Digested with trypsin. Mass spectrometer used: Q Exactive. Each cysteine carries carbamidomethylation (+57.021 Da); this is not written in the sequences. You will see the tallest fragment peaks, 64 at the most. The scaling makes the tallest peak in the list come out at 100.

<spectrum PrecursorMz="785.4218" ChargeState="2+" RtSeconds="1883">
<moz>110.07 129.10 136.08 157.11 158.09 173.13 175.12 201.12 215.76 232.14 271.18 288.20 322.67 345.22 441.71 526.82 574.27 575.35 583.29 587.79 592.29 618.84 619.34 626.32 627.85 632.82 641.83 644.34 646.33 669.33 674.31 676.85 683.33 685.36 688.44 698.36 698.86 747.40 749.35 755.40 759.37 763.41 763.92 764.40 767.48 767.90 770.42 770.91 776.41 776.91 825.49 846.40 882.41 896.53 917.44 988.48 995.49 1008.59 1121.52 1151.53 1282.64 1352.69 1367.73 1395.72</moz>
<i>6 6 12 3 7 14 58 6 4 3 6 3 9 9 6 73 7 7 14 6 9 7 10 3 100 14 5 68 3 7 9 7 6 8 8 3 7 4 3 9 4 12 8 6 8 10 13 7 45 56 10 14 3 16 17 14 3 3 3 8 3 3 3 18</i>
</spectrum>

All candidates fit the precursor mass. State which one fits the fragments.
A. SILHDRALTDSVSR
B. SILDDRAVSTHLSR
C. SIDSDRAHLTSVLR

C

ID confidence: 0.99
Annotation: imm. H at 110.07, y1-H2O at 157.11, y1-NH3 at 158.09, a2 at 173.13, y1 at 175.12, b2 at 201.12, y2-NH3 at 271.18, y2 at 288.20, b8²⁺ at 441.71, y9²⁺ at 526.82, y5 at 575.35, b11-H2O²⁺ at 583.29, b11²⁺ at 592.29, y11-H2O²⁺ at 618.84, y11-NH3²⁺ at 619.34, y11²⁺ at 627.85, b12-H2O²⁺ at 632.82, b12²⁺ at 641.83, b6 at 674.31, y12-NH3²⁺ at 676.85, y12²⁺ at 685.36, y6 at 688.44, b13²⁺ at 698.36, precursor-H2O²⁺ at 776.41, precursor-NH3²⁺ at 776.91, y7 at 825.49, b8 at 882.41, y8 at 896.53, b9 at 995.49, b12 at 1282.64, y12-NH3 at 1352.69, a13 at 1367.73, b13 at 1395.72